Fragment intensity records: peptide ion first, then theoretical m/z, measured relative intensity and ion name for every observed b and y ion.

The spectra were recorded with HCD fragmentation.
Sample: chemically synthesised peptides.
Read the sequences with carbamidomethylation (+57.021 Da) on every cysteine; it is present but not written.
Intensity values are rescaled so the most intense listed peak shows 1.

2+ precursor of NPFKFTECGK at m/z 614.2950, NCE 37
147.113/0.16 y1
204.134/0.29 y2
212.103/0.13 b2
359.171/0.22 b3
364.165/0.68 y3
435.213/0.10 y7(2+)
487.266/0.03 b4
493.208/0.26 y4
508.747/0.08 y8(2+)
557.273/0.32 y9(2+)
594.255/0.53 y5
634.335/0.04 b5
735.382/0.02 b6
741.324/1.00 y6
864.425/0.01 b7
869.419/0.63 y7
1016.487/0.29 y8
1024.456/0.01 b8
1081.477/0.01 b9
1113.540/0.04 y9

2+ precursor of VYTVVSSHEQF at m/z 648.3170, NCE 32
166.086/0.32 y1
263.139/1.00 b2
294.145/0.04 y2
364.187/0.56 b3
417.193/0.02 y7(2+)
463.255/0.11 b4
560.246/0.47 y4
598.783/0.02 y10(2+)
647.278/0.28 y5
734.310/0.64 y6
833.379/0.79 y7
932.447/0.30 y8
1002.489/0.03 b9
1033.495/0.58 y9
1130.548/0.02 b10
1196.558/0.07 y10

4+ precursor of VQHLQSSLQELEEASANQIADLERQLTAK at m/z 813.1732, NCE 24
147.113/0.03 y1
228.134/0.02 b2
365.193/0.02 b3
447.246/0.03 b8(2+)
478.277/0.02 b4
511.275/0.13 b9(2+)
553.300/0.04 y15(3+)
575.796/0.40 b10(2+)
606.336/0.06 b5
629.362/0.04 y11(2+)
632.338/0.24 b11(2+)
693.368/0.04 b6
696.859/0.24 b12(2+)
700.703/0.05 y19(3+)
743.717/0.05 y20(3+)
750.412/0.15 y13(2+)
761.381/0.19 b13(2+)
780.400/0.09 b7
785.931/0.28 y14(2+)
829.447/1.00 y15(2+)
864.966/0.44 y16(2+)
893.484/0.08 b8
929.487/0.42 y17(2+)
994.008/0.53 y18(2+)
1021.543/0.09 b9
1050.550/0.14 y19(2+)
1115.072/0.14 y20(2+)
1150.585/0.09 b10
1263.669/0.04 b11

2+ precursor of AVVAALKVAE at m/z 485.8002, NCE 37
148.060/0.13 y1
171.113/1.00 b2
219.098/0.06 y2
270.181/0.21 b3
315.695/0.01 y6(2+)
318.166/0.02 y3
341.218/0.06 b4
446.261/0.22 y4
525.340/0.02 b6
559.345/0.10 y5
630.382/0.14 y6
653.434/0.05 b7
701.419/0.14 y7
752.503/0.01 b8
800.488/0.03 y8

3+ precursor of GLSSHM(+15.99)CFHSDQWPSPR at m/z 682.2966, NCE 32
171.113/0.29 b2
175.119/0.17 y1
258.145/0.20 b3
272.172/0.05 y2
359.204/0.07 y3
456.257/1.00 y4
555.260/0.17 y9(2+)
638.248/0.20 b11(2+)
642.336/0.36 y5
702.277/0.20 b12(2+)
708.809/0.06 y11(2+)
770.394/0.38 y6
782.327/0.30 y12(2+)
850.856/0.19 y13(2+)
885.421/0.34 y7
894.372/0.09 y14(2+)
936.370/0.08 b8
937.888/0.31 y15(2+)
972.453/0.59 y8
1109.512/0.17 y9
1416.611/0.08 y11

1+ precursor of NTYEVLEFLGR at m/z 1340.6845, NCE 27
175.119/0.35 y1
345.224/0.11 y3
492.293/1.00 y4
508.204/0.37 b4
607.272/0.37 b5
720.356/0.25 b6
833.488/0.87 y7
849.399/0.40 b7
962.531/0.12 y8
996.467/0.39 b8
1109.551/0.33 b9
1125.594/0.19 y9
1166.573/0.12 b10

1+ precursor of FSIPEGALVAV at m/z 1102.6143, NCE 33
189.123/0.14 y2
235.108/0.28 b2
288.192/0.08 y3
348.192/0.14 b3
702.346/0.78 b7
755.430/1.00 y8
815.430/0.16 b8
914.498/0.08 b9

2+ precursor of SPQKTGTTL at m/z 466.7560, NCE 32
132.102/0.33 y1
185.092/0.28 b2
233.150/0.37 y2
300.161/0.01 b6(2+)
313.151/0.05 b3
334.197/0.02 y3
350.685/0.01 b7(2+)
423.240/1.00 y8(2+)
441.246/0.07 b4
492.266/0.06 y5
542.293/0.06 b5
599.315/0.10 b6
620.361/0.36 y6
700.362/0.13 b7
748.420/0.30 y7
801.410/0.11 b8
845.473/0.04 y8

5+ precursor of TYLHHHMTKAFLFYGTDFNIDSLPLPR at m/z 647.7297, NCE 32
175.119/0.06 y1
241.658/0.16 y4(2+)
265.118/0.04 b2
272.172/0.14 y2
385.256/0.04 y3
460.713/0.01 b7(2+)
482.309/1.00 y4
511.237/0.01 b8(2+)
515.261/0.03 b4
543.278/0.02 b13(3+)
595.393/0.04 y5
597.633/0.02 b14(3+)
610.803/0.01 b10(2+)
652.320/0.02 b5
682.425/0.14 y6
684.338/0.03 b11(2+)
688.665/0.12 b17(3+)
694.364/0.01 y12(2+)
737.688/0.01 b18(3+)
740.880/0.04 b12(2+)
775.702/0.03 b19(3+)
797.452/0.17 y7
804.407/0.01 y14(2+)
814.414/0.09 b13(2+)
895.945/0.04 b14(2+)
907.460/0.02 y23(3+)
910.536/0.03 y8
924.456/0.03 b15(2+)
974.980/0.02 b16(2+)
1032.493/0.12 b17(2+)
1106.028/0.03 b18(2+)
1163.049/0.04 b19(2+)

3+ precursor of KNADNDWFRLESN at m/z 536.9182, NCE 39
133.061/1.00 y1
220.093/0.38 y2
243.145/0.11 b2
272.130/0.01 b5(2+)
314.182/0.10 b3
329.643/0.01 b6(2+)
429.209/0.20 b4
543.252/0.08 b5
574.268/0.08 b9(2+)
618.321/0.19 y5
630.810/0.02 b10(2+)
658.279/0.46 b6
695.331/0.03 b11(2+)
765.389/0.41 y6
844.358/0.03 b7
951.468/0.04 y7
991.427/0.02 b8
1147.528/0.03 b9

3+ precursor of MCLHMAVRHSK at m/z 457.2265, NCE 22
147.113/0.02 y1
234.145/0.03 y2
271.614/0.01 b4(2+)
292.078/0.21 b2
313.690/0.01 y5(2+)
337.135/0.01 b5(2+)
349.209/0.01 y6(2+)
371.204/0.01 y3
372.653/0.01 b6(2+)
405.162/0.03 b3
414.729/0.06 y7(2+)
483.259/0.29 y8(2+)
500.238/0.01 b8(2+)
527.305/0.01 y4
539.801/0.85 y9(2+)
542.221/0.03 b4
568.767/0.04 b9(2+)
612.283/0.04 b10(2+)
619.816/1.00 y10(2+)
626.373/0.02 y5
673.262/0.01 b5
697.410/0.03 y6
828.451/0.04 y7

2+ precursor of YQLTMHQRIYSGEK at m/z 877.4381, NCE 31
147.113/0.17 y1
276.155/0.04 y2
292.129/1.00 b2
333.177/0.24 y3
405.213/0.18 b3
420.209/0.40 y4
506.261/0.14 b4
529.764/0.13 b8(2+)
559.291/0.06 y9(2+)
583.272/0.24 y5
586.306/0.08 b9(2+)
624.811/0.13 y10(2+)
667.837/0.14 b10(2+)
675.335/0.25 y11(2+)
696.356/0.09 y6
711.353/0.09 b11(2+)
731.877/0.52 y12(2+)
739.864/0.09 b12(2+)
774.360/0.14 b6
795.906/0.22 y13(2+)
804.385/0.49 b13(2+)
852.457/0.27 y7
902.419/0.07 b7
980.516/0.36 y8
1058.520/0.16 b8
1117.575/0.56 y9
1171.604/0.11 b9
1248.615/0.33 y10
1334.667/0.27 b10
1349.663/0.48 y11
1421.699/0.08 b11
1462.747/0.39 y12
1478.721/0.05 b12
1607.763/0.08 b13

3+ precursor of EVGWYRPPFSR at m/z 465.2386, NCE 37
175.119/0.30 y1
229.118/0.06 b2
262.151/0.04 y2
302.166/0.16 y5(2+)
380.217/0.12 y6(2+)
409.219/0.04 y3
461.748/1.00 y7(2+)
506.272/0.18 y4
554.788/0.15 y8(2+)
583.299/0.93 y9(2+)
603.325/0.89 y5
632.833/0.06 y10(2+)